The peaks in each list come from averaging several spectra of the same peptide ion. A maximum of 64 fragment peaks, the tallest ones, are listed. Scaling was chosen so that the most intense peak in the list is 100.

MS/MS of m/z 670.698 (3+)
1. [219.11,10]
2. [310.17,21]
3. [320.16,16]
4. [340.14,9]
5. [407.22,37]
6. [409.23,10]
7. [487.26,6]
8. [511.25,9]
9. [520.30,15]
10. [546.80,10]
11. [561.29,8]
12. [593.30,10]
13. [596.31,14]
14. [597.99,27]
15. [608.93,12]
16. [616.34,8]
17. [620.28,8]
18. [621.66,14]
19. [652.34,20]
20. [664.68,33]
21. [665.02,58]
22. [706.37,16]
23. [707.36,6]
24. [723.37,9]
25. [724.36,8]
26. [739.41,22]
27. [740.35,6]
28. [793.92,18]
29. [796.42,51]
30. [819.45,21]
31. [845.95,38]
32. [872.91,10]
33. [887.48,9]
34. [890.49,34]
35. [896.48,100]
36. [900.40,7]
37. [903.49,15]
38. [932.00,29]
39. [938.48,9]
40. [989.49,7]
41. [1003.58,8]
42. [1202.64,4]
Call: FATVNSHIHLALDALPYK
Match confidence: confident
Mods: none
Stretches of unproven order: H7-H9, D13-A14, Y17-K18
Matched peaks:
y2: 310.17
y3: 407.22
y4: 520.30
y6: 706.37
y7: 819.45
y8: 890.49
y9: 1003.58
y13++: 739.41
y14++: 796.42
y15++: 845.95
y16++: 896.48
y16+++: 597.99
y17++: 932.00
y17+++: 621.66
b2: 219.11
b3: 320.16
b6: 620.28
b11++: 596.31
y16-H2O++: 887.48
b9-H2O: 989.49
b15-NH3++: 793.92
p-H2O+++: 664.68
p-NH3+++: 665.02

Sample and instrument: Organism(s): Zea mays. The data were collected using CID fragmentation.